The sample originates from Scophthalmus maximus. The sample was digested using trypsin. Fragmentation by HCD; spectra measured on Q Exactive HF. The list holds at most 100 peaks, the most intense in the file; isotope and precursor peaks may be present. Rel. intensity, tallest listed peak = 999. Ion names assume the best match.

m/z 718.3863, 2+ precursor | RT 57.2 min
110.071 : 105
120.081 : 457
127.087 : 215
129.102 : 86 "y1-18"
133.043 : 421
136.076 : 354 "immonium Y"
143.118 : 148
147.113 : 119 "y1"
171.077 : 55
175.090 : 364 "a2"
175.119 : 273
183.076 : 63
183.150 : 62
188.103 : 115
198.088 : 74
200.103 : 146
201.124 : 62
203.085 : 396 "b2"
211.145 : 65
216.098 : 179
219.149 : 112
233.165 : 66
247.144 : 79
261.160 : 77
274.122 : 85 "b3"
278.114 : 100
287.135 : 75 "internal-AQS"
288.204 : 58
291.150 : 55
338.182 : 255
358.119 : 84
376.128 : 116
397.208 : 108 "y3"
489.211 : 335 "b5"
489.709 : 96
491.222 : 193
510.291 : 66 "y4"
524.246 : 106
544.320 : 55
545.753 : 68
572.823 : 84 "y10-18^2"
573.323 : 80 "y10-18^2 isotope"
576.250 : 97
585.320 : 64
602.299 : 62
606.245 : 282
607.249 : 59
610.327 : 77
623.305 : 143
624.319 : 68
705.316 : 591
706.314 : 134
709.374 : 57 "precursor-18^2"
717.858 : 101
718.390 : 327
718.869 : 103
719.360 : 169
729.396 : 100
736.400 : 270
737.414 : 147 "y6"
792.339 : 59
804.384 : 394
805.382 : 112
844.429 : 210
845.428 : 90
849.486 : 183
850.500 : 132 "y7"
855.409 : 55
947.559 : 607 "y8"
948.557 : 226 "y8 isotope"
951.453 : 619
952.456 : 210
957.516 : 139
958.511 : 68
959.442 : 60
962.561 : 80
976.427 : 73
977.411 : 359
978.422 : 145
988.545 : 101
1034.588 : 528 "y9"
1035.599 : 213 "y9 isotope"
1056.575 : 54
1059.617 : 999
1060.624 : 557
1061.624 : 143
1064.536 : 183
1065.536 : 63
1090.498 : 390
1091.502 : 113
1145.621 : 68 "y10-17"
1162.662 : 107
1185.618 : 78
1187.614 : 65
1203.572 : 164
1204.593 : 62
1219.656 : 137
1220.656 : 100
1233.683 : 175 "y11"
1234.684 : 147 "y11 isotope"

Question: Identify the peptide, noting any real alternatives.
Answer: AMAQSPLNLLSYK (prob. 0.99)
Probably mixed in: YNPYTQSIEVLDNAQQLR (3+), giving y1 (175.119), b2 (278.114), y2 (288.204), y4 (544.320), y6 (729.396), y7 (844.429), y8 (957.516), y9 (1056.575), y10 (1185.618)